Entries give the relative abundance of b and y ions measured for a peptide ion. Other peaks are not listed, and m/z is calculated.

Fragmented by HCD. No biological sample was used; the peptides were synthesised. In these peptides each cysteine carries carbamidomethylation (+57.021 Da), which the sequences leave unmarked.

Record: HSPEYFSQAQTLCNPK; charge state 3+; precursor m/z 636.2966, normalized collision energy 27
BEGIN PEAKS
732.37  1.000 (y6)
614.26  0.840 (b5)
860.43  0.690 (y7)
761.33  0.630 (b6)
931.47  0.590 (y8)
631.32  0.400 (y5)
518.24  0.380 (y4)
976.42  0.300 (b8)
381.17  0.260 (b6++)
424.68  0.260 (b7++)
244.17  0.250 (y2)
524.23  0.230 (b9++)
1047.45  0.220 (b9)
225.10  0.200 (b2)
848.36  0.200 (b7)
451.19  0.190 (b4)
358.21  0.150 (y3)
638.78  0.140 (b11++)
488.71  0.080 (b8++)
1059.53  0.080 (y9)
430.72  0.040 (y7++)
147.11  0.030 (y1)
1146.56  0.030 (y10)
1175.51  0.030 (b10)
END PEAKS

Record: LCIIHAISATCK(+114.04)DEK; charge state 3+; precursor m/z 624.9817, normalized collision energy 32
BEGIN PEAKS
1052.47  1.000 (y8)
274.12  0.800 (b2)
708.39  0.760 (b6)
687.33  0.690 (y11++)
793.35  0.610 (y5)
880.43  0.590 (y14++)
894.40  0.530 (y6)
319.18  0.490 (b5++)
633.32  0.430 (y4)
965.44  0.430 (y7)
147.11  0.420 (y1)
1165.55  0.380 (y9)
1236.59  0.350 (y10)
276.16  0.330 (y2)
354.70  0.300 (b6++)
387.21  0.290 (b3)
800.41  0.260 (y13++)
637.35  0.230 (b5)
743.87  0.220 (y12++)
821.47  0.210 (b7)
391.18  0.180 (y3)
908.50  0.130 (b8)
500.29  0.120 (b4)
979.54  0.100 (b9)
483.22  0.080 (y7++)
447.70  0.070 (y6++)
END PEAKS

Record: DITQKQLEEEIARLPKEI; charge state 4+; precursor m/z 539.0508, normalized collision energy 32
BEGIN PEAKS
642.36  1.000 (y16+++)
848.49  0.333 (y14++)
599.35  0.292 (y10++)
229.12  0.271 (b2)
663.87  0.229 (y11++)
720.41  0.229 (y12++)
565.99  0.188 (y14+++)
784.44  0.146 (y13++)
132.10  0.125 (y1)
486.29  0.125 (y4)
714.38  0.104 (b6)
534.82  0.083 (y9++)
826.51  0.083 (y7)
470.30  0.062 (y8++)
608.68  0.062 (y15+++)
261.14  0.042 (y2)
330.17  0.042 (b3)
755.48  0.042 (y6)
939.60  0.042 (y8)
413.76  0.021 (y7++)
586.32  0.021 (b5)
1068.64  0.021 (y9)
1197.68  0.021 (y10)
END PEAKS

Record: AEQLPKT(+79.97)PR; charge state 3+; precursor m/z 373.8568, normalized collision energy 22
BEGIN PEAKS
272.17  1.000 (y2)
678.33  0.590 (y5)
524.76  0.520 (y8++)
460.24  0.480 (y7++)
339.67  0.470 (y5++)
201.09  0.390 (b2)
396.21  0.160 (y6++)
329.15  0.120 (b3)
175.12  0.060 (y1)
791.42  0.060 (y6)
581.28  0.040 (y4)
442.23  0.030 (b4)
END PEAKS

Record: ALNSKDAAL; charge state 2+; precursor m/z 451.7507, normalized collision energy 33
BEGIN PEAKS
132.10  1.000 (y1)
185.13  0.700 (b2)
718.37  0.660 (y7)
700.36  0.430 (b7)
604.33  0.350 (y6)
386.20  0.300 (b4)
517.30  0.260 (y5)
203.14  0.200 (y2)
629.33  0.180 (b6)
315.17  0.150 (b6++)
771.40  0.120 (b8)
299.17  0.100 (b3)
514.30  0.030 (b5)
350.68  0.020 (b7++)
831.46  0.020 (y8)
END PEAKS

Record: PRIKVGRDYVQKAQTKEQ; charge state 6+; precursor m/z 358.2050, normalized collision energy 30
BEGIN PEAKS
308.19  1.000 (b8+++)
461.78  0.880 (b8++)
254.16  0.530 (b2)
543.31  0.330 (b9++)
656.88  0.310 (b11++)
592.85  0.280 (b10++)
362.55  0.260 (b9+++)
495.34  0.240 (b4)
248.17  0.230 (b4++)
297.71  0.130 (b5++)
147.08  0.110 (y1)
438.25  0.110 (b11+++)
416.73  0.100 (y7++)
367.25  0.080 (b3)
395.57  0.060 (b10+++)
404.21  0.060 (y3)
278.16  0.040 (y7+++)
408.22  0.040 (y10+++)
504.63  0.040 (b13+++)
581.00  0.040 (b15+++)
720.93  0.040 (b12++)
269.85  0.030 (b7+++)
404.27  0.030 (b7++)
547.32  0.030 (b14+++)
704.36  0.030 (y6)
633.32  0.020 (y5)
756.44  0.020 (b13++)
END PEAKS

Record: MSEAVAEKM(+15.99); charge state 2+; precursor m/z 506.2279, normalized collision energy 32
BEGIN PEAKS
494.23  1.000 (y4)
294.15  0.960 (y2)
880.41  0.650 (y8)
664.33  0.630 (y6)
593.30  0.620 (y5)
219.08  0.540 (b2)
423.19  0.400 (y3)
419.16  0.360 (b4)
793.38  0.350 (y7)
348.12  0.320 (b3)
166.05  0.210 (y1)
297.15  0.080 (y5++)
END PEAKS

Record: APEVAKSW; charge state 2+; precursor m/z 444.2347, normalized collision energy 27
BEGIN PEAKS
408.72  1.000 (y7++)
719.37  0.190 (y6)
590.33  0.130 (y5)
491.26  0.110 (y4)
169.10  0.100 (b2)
298.14  0.060 (b3)
292.13  0.040 (y2)
420.22  0.040 (y3)
205.10  0.030 (y1)
397.21  0.030 (b4)
816.43  0.030 (y7)
683.37  0.020 (b7)
END PEAKS

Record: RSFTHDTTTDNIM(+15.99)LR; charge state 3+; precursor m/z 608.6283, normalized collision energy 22
BEGIN PEAKS
372.67  1.000 (b6++)
423.20  1.000 (b7++)
581.76  0.750 (b10++)
473.72  0.500 (b8++)
777.39  0.500 (y6)
878.44  0.500 (y7)
979.49  0.500 (y8)
315.16  0.250 (b5++)
638.78  0.250 (b11++)
1080.54  0.250 (y9)
END PEAKS

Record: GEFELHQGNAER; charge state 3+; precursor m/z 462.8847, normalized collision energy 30
BEGIN PEAKS
600.79  1.000 (y10++)
406.19  0.810 (y7++)
674.32  0.750 (y6)
462.74  0.610 (y8++)
546.26  0.530 (y5)
527.26  0.400 (y9++)
187.07  0.370 (b2)
811.38  0.320 (y7)
175.12  0.170 (y1)
924.46  0.130 (y8)
375.20  0.070 (y3)
489.24  0.070 (y4)
304.16  0.030 (y2)
334.14  0.020 (b3)
END PEAKS

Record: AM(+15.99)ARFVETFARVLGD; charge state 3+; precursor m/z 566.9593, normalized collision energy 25
BEGIN PEAKS
754.91  1.000 (b13++)
630.36  0.840 (y6)
777.43  0.540 (y7)
191.07  0.500 (y2)
878.47  0.470 (y8)
698.36  0.450 (b12++)
411.20  0.420 (b7++)
740.90  0.420 (y13++)
821.40  0.380 (b7)
461.73  0.320 (b8++)
783.42  0.320 (b14++)
692.35  0.270 (b6)
134.04  0.250 (y1)
922.45  0.240 (b8)
346.68  0.200 (b6++)
389.22  0.190 (y7++)
559.32  0.180 (y5)
439.74  0.150 (y8++)
1007.52  0.150 (y9)
648.83  0.120 (b11++)
593.29  0.110 (b5)
219.08  0.090 (b2)
304.15  0.080 (y3)
814.42  0.050 (y14++)
535.26  0.040 (b9++)
705.38  0.040 (y12++)
297.15  0.030 (b5++)
446.22  0.030 (b4)
290.12  0.020 (b3)
403.22  0.020 (y4)
504.26  0.020 (y9++)
570.78  0.020 (b10++)
1069.51  0.020 (b9)
END PEAKS

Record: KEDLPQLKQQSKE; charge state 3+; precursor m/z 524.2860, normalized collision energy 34
BEGIN PEAKS
543.30  1.000 (y9++)
486.26  0.563 (b4)
721.88  0.531 (y12++)
148.06  0.437 (y1)
657.36  0.281 (y11++)
747.40  0.281 (y6)
276.16  0.250 (y2)
599.84  0.250 (y10++)
619.30  0.250 (y5)
711.37  0.219 (b6)
363.19  0.187 (y3)
583.31  0.187 (b5)
824.45  0.187 (b7)
258.14  0.156 (b2)
373.17  0.156 (b3)
648.35  0.156 (b11++)
712.40  0.156 (b12++)
860.48  0.156 (y7)
374.20  0.125 (y6++)
491.25  0.125 (y4)
430.75  0.094 (y7++)
540.81  0.094 (b9++)
604.84  0.094 (b10++)
1085.59  0.094 (y9)
292.16  0.062 (b5++)
356.19  0.062 (b6++)
952.55  0.062 (b8)
END PEAKS